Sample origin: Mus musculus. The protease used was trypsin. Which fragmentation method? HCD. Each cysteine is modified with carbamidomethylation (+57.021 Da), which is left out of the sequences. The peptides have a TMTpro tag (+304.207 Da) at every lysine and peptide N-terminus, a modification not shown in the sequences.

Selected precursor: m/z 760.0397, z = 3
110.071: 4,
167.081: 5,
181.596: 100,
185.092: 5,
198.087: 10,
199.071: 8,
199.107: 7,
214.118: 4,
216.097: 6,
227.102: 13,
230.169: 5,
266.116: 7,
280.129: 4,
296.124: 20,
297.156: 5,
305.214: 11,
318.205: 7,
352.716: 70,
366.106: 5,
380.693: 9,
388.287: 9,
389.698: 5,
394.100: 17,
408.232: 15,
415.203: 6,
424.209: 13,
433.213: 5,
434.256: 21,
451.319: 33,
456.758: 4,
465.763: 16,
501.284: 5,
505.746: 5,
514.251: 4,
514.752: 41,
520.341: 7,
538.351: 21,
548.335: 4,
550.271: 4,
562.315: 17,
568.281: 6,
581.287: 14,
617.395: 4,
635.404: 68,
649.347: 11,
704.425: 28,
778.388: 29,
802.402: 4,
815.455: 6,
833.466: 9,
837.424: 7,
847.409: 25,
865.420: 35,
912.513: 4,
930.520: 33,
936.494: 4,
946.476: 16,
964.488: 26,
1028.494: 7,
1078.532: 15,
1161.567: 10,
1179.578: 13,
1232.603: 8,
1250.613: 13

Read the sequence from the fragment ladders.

The precursor, m/z 760.0397 with charge state 3+, has neutral mass 2277.097 Da.

Reading the y ions from the C-terminus, with water plus a proton (19.018) as the start:
y1 451.319: +432.301 = K(+304.21)
y2 538.351: +87.032 = S
y3 635.404: +97.053 = P
y4 802.402: +166.998 = S(+79.97)
y6 1028.494: +226.092 = a mass that would fit E + P
Remaining mass between the last y ion and MH+: 1249.61 = a stretch of undetermined residues

Here is the b series, read from the N-terminus and starting from a proton (1.007):
b1 434.256: +433.249 = E with the terminal +304.21
b2 562.315: +128.059 = Q
b3 649.347: +87.032 = S
b4 778.388: +129.041 = E
b5 865.420: +87.032 = S
b6 964.488: +99.068 = V
b7 1078.532: +114.044 = N
b8 1179.578: +101.046 = T
b9 1250.613: +71.035 = A

Together the steps give EQSESVNTA{226.092}S(ph)PSK, with each open stretch written as its mass.

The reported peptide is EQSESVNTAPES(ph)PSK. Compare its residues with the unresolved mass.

PE weighs 226.095, for the gap of 226.092.
Its calculated mass is 2277.102 Da, and the precursor gives 2277.097.

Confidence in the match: 0.99
Explained peaks:
167.08: internal-PS-H2O
185.09: internal-PS
198.09: internal-QS-H2O
199.11: internal-PE-CO
214.12: internal-VN
216.10: internal-QS
227.10: internal-PE
305.21: tag ion
318.21: y3 2+
352.72: y4-H3PO4 2+
394.10: internal-PES(ph)
434.26: b1
451.32: y1
465.76: y6-H3PO4 2+
501.28: y7-H3PO4 2+
505.75: y6-H2O 2+
514.75: y6 2+
520.34: y2-H2O
538.35: y2
550.27: y7 2+
562.32: b2
617.40: y3-H2O
635.40: y3
649.35: b3
704.43: y4-H3PO4
778.39: b4
802.40: y4
833.47: y5-H3PO4
837.42: a5
847.41: b5-H2O
865.42: b5
930.52: y6-H3PO4
936.49: a6
946.48: b6-H2O
964.49: b6
1028.49: y6
1078.53: b7
1161.57: b8-H2O
1179.58: b8
1232.60: b9-H2O
1250.61: b9